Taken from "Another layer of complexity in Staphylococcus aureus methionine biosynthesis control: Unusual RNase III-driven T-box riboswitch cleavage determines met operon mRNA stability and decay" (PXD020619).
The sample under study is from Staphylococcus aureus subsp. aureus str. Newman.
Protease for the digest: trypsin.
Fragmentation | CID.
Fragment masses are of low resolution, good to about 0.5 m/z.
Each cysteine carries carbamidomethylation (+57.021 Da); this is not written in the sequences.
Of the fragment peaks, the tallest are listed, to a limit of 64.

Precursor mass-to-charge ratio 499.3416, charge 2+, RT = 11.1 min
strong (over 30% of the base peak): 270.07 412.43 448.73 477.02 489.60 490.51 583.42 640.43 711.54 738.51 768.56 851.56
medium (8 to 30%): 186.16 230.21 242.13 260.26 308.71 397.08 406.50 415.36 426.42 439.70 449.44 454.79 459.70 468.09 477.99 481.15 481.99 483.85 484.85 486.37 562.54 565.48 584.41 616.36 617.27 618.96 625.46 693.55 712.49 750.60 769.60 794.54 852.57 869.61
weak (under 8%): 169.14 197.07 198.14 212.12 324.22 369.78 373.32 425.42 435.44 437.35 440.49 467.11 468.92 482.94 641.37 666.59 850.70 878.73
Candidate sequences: no confident match
Precursor neutral mass: 996.669 Da